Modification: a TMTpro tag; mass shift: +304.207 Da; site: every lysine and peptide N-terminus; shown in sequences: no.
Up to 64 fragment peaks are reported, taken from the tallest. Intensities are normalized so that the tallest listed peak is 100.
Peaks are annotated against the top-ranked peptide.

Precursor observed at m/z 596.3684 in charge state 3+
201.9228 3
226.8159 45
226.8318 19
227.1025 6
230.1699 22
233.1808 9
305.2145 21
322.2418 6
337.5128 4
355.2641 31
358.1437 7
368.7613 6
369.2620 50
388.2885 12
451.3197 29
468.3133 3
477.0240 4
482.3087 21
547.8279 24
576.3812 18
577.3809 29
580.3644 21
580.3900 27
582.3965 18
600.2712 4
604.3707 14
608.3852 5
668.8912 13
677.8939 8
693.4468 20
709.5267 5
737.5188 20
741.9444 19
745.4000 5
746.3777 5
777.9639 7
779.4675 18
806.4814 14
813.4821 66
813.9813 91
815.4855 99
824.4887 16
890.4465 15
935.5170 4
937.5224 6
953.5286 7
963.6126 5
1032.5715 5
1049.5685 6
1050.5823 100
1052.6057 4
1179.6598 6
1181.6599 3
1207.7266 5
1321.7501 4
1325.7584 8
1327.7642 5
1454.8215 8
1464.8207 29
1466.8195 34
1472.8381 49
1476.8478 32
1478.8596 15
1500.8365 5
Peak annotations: 305.2145 cleaved tag, 358.1437 PEM internal, 369.2620 b1(2+), 451.3197 y1, 482.3087 b3(2+), 547.8279 b4(2+), 580.3644 y2, 600.2712 PEMIE internal, 604.3707 b5(2+), 668.8912 b6(2+), 693.4468 y3, 709.5267 a1, 737.5188 b1, 806.4814 y4-H2O, 824.4887 y4, 935.5170 y5-H2O, 953.5286 y5, 963.6126 b3, 1032.5715 y6-H2O, 1050.5823 y6, 1207.7266 b5
Candidate sequences:
1) KPEMIEK (prob. 99%)
Theoretical neutral mass: 1786.0844 Da; Bond coverage: 6 of 6; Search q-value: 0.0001; Protein's organism: Bdellovibrio bacteriovorus; Neutral mass: 1786.083 Da

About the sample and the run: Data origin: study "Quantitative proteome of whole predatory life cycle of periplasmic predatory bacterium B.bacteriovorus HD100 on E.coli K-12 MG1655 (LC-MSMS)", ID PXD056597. Material from Bdellovibrio bacteriovorus HD100 was analysed. The study measures the proteome of the predatory bacterium Bdellovibrio bacteriovorus HD100 across its whole predatory life cycle on Escherichia coli K-12 MG1655 prey, sampling from 15 min to 7 h after mixing, plus attack-phase predator and prey-only controls. Each biological replicate (five in total) was TMTpro 18-plex labelled with a pooled reference, then fractionated at high pH before LC-MS/MS. The sample: strain: HD100 and K-12 MG1655; material: cell pellet; genotype: wild type; medium: Ca/HEPES buffer. The proteins were cleaved with trypsin. MS used: Orbitrap Fusion Lumos.